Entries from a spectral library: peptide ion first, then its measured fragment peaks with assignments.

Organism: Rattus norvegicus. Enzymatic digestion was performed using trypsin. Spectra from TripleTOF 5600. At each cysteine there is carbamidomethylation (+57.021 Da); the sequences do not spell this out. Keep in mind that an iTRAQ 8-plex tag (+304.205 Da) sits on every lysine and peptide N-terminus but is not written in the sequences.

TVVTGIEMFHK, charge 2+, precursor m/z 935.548
143.097;53
160.087;55
201.188;74
203.184;53
240.103;53
256.123;50
257.093;70
259.092;51
362.230;60
384.257;33
388.238;99
388.259;70
406.243;31
418.282;43
477.338;83 (a2)
487.315;43 (b2-H2O)
489.272;41 (y5-H2O 2+)
505.331;41 (b2)
535.299;33
571.337;50 (y2-NH3)
576.406;54 (a3)
592.284;23
604.400;100 (b3)
605.303;31
722.269;20
726.429;20
733.397;31
735.435;45 (y3)
762.451;20 (b5)
764.377;20
778.397;31
866.471;20 (y4)
871.517;21
875.539;30 (b6)
891.449;33
897.408;20
1004.599;33 (b7)
1061.509;20
1135.626;20 (b8)
1246.617;20
1266.714;41
1282.634;20
1464.780;20
Assignment confidence: 99%

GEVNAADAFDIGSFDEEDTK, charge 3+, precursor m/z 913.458
110.071;25
140.031;20
141.097;16
143.101;26
145.109;21
201.182;100
201.194;18
203.186;32
219.195;38
235.116;23
245.080;21
253.084;25
255.086;50
257.091;92
259.088;40
259.100;28
261.100;35
263.110;16
305.201;11
305.231;11
323.226;13
334.134;15
360.188;17
362.233;23 (b1)
376.247;15
388.210;30
388.287;13
401.202;12
418.299;13
419.249;27
420.230;11
450.316;11
451.310;42 (y1)
451.329;20
457.243;11
463.269;16
491.249;16
491.274;70 (b2)
520.302;28
552.366;19 (y2)
562.360;15 (a3)
572.344;13 (b3-H2O)
573.323;13
590.321;17
590.346;13 (b3)
591.353;14
635.423;13
655.416;13
667.392;21 (y3)
688.424;20
704.381;68 (b4)
704.409;30
716.416;18
758.397;14 (b5-NH3)
775.418;29 (b5)
775.467;17
796.443;13 (y4)
846.447;23 (b6)
880.513;16
925.458;15 (y5)
961.478;40 (b7)
1032.497;20
1294.650;15
1295.600;13
Assignment confidence: 99%

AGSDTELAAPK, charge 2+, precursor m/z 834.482
141.093;18
143.100;15
143.108;14
145.099;8
145.111;10
147.112;16
159.105;8
161.110;8
169.115;9
187.129;8
198.081;9
199.103;9
201.183;100
203.182;45
205.187;8
215.119;14
219.194;39
221.199;17
223.199;9
227.142;8
244.168;9
274.121;8
284.176;13
305.208;19
305.222;14
330.185;13
348.200;9
348.254;10 (a1)
376.246;71 (b1)
388.272;9
433.263;16 (b2)
433.283;11
451.315;19 (y1)
451.329;12
502.293;10 (b3-H2O)
520.295;19 (b3)
548.364;88 (y2)
549.355;9
619.386;16
619.417;12 (y3)
635.315;35
635.335;43 (b4)
690.435;15 (y4)
718.351;13 (b5-H2O)
736.379;13 (b5)
736.409;11
865.378;10
865.399;28
865.432;27 (b6)
865.470;11
950.495;15
960.490;9 (b7-H2O)
978.480;16
978.521;15 (b7)
978.552;14
1031.508;11 (b8-H2O)
1049.524;26 (b8)
1049.569;24
1120.574;21 (b9)
1120.620;9
1292.697;8 (y10)
1363.719;9
1363.766;15
1667.939;58 (prec)
Assignment confidence: 99%

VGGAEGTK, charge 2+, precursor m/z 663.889
139.082;7
141.093;18
143.101;18
143.115;8
145.098;10
145.112;13
147.108;18
147.117;8
159.103;12
163.110;10
187.126;6
188.114;8
201.180;100
203.184;64
205.192;26
213.118;8
215.122;8
219.193;34
221.196;16
223.202;9
231.127;7
243.115;7
272.155;7
300.140;8
304.225;23
305.187;7
305.204;14
305.215;20
369.159;7
371.172;9
374.225;13
376.283;16 (a1)
392.245;10
404.276;63 (b1)
451.315;31 (y1)
461.294;10
461.309;8 (b2)
518.312;25
552.365;8 (y2)
561.355;9
589.335;10
589.368;14 (b4)
609.376;20 (y3)
654.878;7 (prec-H2O 2+)
690.401;8 (a5)
718.414;8 (b5)
775.417;8 (b6)
858.451;8 (b7-H2O)
862.465;8
866.477;10 (y6)
875.478;8
894.471;6
923.489;22
923.527;10 (y7)
1004.583;8
1022.544;32
1022.578;39
1022.619;10
1090.565;7
1106.578;10
1108.551;7
1108.581;7
1108.627;7
1162.638;8
Assignment confidence: 99%

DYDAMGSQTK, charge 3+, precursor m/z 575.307
101.072;9
104.053;20 (imm. M)
110.072;17
136.079;16 (imm. Y)
141.097;11
142.090;9
143.103;15
145.106;11
147.106;17
159.099;9
160.089;9
161.110;9
163.107;14
175.124;11
184.119;9
187.122;9
188.114;12
201.182;80
203.184;20
205.183;10
213.100;14
215.145;9
219.183;17
219.198;29
221.191;14
251.106;11
259.098;14
274.197;10
305.211;12 (intact tag)
315.159;14
322.231;9
323.221;17
358.220;9
359.187;8
376.236;17
388.282;9
392.240;8 (a1)
419.243;12
420.233;49 (b1)
420.256;21
434.264;11
451.313;59 (y1)
460.275;8
552.360;58 (y2)
555.316;14 (a2)
582.336;8
583.292;12 (b2)
583.331;9
663.389;9 (y3-NH3)
680.325;9 (b3-H2O)
698.305;34
698.332;100 (b3)
698.379;12
741.380;16
751.356;9 (b4-H2O)
768.356;12
769.338;14
769.365;80 (b4)
769.409;15
824.468;9 (y5)
872.412;9
900.410;16 (b5)
957.405;11 (b6)
963.503;9
Assignment confidence: 99%